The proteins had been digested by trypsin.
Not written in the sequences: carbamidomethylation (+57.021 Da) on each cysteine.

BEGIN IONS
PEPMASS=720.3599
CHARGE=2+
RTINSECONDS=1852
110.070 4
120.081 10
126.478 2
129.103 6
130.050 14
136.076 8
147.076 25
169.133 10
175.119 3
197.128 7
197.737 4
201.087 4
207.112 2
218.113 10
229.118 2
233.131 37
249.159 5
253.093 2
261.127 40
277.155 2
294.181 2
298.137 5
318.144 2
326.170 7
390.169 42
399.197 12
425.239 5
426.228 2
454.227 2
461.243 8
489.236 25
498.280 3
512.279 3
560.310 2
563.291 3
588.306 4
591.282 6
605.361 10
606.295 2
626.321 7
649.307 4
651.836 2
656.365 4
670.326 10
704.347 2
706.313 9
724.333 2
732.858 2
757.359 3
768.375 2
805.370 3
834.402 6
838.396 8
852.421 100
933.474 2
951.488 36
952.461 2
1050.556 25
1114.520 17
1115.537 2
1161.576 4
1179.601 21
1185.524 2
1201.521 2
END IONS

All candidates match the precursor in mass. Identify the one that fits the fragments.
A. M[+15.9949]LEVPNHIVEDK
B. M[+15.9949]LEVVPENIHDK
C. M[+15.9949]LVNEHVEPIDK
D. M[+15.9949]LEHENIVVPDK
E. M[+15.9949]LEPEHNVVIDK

Selected: B, M[+15.9949]LEVVPENIHDK.

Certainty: fairly confident
Ions assigned: {"imm. H": 110.070, "y1-H2O": 129.103, "b2-CH4SO": 197.128, "internal EV": 229.118, "a2": 233.131, "internal HD": 253.093, "b2": 261.127, "b3-CH4SO": 326.170, "b3": 390.169, "y3": 399.197, "b4-CH4SO": 425.239, "internal PENI": 454.227, "a4": 461.243, "b4": 489.236, "y4": 512.279, "a5": 560.310, "b5": 588.306, "y5": 626.321, "internal PENIHD": 706.313, "y7-H2O": 834.402, "y7": 852.421, "y8-H2O": 933.474, "y8": 951.488, "y9": 1050.556, "y10": 1179.601}